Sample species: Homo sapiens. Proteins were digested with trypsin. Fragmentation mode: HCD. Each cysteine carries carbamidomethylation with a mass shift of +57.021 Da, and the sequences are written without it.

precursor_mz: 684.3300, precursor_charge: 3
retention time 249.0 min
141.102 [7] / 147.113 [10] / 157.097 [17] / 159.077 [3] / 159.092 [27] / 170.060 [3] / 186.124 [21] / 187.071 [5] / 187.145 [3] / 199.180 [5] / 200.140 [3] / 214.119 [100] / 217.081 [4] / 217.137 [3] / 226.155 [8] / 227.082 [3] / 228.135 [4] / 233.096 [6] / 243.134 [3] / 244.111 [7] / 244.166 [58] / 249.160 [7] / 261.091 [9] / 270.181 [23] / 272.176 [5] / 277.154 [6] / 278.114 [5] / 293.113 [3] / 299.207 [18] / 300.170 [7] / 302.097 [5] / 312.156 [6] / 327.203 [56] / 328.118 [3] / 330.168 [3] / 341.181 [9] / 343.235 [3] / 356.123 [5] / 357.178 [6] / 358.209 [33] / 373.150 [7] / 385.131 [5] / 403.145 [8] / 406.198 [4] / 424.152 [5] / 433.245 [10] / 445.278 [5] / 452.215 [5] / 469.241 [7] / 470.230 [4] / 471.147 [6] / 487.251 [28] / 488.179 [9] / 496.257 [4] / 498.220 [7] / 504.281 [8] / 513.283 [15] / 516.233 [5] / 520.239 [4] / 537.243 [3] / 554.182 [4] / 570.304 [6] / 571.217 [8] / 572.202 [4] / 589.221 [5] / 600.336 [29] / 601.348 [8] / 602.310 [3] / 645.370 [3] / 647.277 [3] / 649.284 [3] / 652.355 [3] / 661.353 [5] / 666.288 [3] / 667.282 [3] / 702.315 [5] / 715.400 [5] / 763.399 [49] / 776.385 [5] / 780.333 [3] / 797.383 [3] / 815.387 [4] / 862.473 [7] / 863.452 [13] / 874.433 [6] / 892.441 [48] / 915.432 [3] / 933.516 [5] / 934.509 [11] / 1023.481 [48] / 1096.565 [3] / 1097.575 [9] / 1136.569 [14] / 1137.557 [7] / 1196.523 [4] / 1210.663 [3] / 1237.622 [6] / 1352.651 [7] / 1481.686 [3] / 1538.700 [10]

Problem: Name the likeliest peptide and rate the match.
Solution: (+43.01)-GIIWGEDTLMEYLENPK [0.99]

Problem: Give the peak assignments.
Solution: 147.113 y1, 159.077 int. GE-CO, 159.092 imm. W, 186.124 a2, 187.071 int. GE, 214.119 b2, 217.081 int. DT, 226.155 y2-H2O, 233.096 int. ME-CO, 243.134 int. LE, 244.166 y2, 249.160 int. YL-CO, 261.091 int. ME, 272.176 int. IW-CO, 277.154 int. YL, 293.113 int. EY, 299.207 a3, 300.170 int. IW, 302.097 int. GED, 312.156 int. DTL-H2O, 327.203 b3, 330.168 int. DTL, 341.181 y3-NH3, 357.178 int. LEN, 358.209 y3, 373.150 int. WGE, 403.145 int. GEDT, 406.198 int. EYL, 424.152 int. MEY, 469.241 y4-H2O, 470.230 y4-NH3, 487.251 y4, 488.179 int. WGED, 513.283 b4, 520.239 int. YLEN, 570.304 b5, 600.336 y5, 763.399 y6, 874.433 y7-H2O, 892.441 y7, 1023.481 y8, 1136.569 y9, 1237.622 y10, 1352.651 y11, 1481.686 y12, 1538.700 y13

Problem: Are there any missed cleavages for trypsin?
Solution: The peptide contains none.

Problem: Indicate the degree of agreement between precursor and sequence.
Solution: Theoretical m/z = 684.3312, thus error = -1.7 ppm.